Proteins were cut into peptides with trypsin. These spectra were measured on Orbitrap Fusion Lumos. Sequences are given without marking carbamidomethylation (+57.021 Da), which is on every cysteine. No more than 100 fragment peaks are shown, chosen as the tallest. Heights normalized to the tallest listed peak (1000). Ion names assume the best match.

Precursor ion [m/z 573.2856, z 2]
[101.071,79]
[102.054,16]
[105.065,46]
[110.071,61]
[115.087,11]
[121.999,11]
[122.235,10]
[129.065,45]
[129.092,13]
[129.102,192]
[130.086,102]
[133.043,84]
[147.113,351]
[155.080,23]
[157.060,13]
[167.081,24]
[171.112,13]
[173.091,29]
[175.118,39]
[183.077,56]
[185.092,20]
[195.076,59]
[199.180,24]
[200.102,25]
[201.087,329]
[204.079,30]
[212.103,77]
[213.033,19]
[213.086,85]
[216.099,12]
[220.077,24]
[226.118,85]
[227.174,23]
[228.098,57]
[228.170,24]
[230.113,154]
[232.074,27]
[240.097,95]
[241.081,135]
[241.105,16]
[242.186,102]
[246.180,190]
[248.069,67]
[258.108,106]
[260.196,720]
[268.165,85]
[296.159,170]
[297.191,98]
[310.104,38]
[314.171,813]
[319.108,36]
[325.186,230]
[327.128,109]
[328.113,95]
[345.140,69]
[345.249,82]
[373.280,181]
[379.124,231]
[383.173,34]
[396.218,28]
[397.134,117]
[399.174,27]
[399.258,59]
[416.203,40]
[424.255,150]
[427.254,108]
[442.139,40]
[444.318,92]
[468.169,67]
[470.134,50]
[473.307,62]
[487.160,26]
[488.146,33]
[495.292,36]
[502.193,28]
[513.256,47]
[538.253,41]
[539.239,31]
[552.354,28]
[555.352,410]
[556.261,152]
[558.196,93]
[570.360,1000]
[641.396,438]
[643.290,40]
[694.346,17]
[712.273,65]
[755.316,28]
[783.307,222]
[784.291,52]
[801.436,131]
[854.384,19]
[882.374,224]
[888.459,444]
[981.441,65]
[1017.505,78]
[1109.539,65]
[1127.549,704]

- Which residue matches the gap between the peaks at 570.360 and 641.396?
  Here the gap is 71.036, a match for alanine (A) with its residue mass of 71.037.

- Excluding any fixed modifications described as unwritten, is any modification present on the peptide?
  None to report.

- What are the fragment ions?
  101.07 a1, 102.05 E immonium, 129.07 int GA, 129.10 y1-H2O, 130.09 y1-NH3, 133.04 C(cam) immonium, 147.11 y1, 155.08 int PG, 171.11 int AV, 204.08 int CA-CO, 226.12 int APG, 228.17 y2-H2O, 230.11 a2, 232.07 int CA, 240.10 b2-H2O, 241.08 b2-NH3, 246.18 y2, 248.07 int SC, 258.11 b2, 319.11 int SCA, 325.19 int PGAV, 327.13 b3-H2O, 328.11 b3-NH3, 345.14 b3, 345.25 y3, 399.26 y4-NH3, 424.26 int PGAVV, 473.31 y5, 487.16 b4-H2O, 488.15 b4-NH3, 558.20 b5-H2O, 570.36 y6, 641.40 y7, 712.27 b7-H2O, 783.31 b8-H2O, 784.29 b8-NH3, 882.37 b9-H2O, 888.46 y9, 981.44 b10-H2O, 1017.51 y10

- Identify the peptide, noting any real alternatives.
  {"QESCAPGAVVK": "99%"}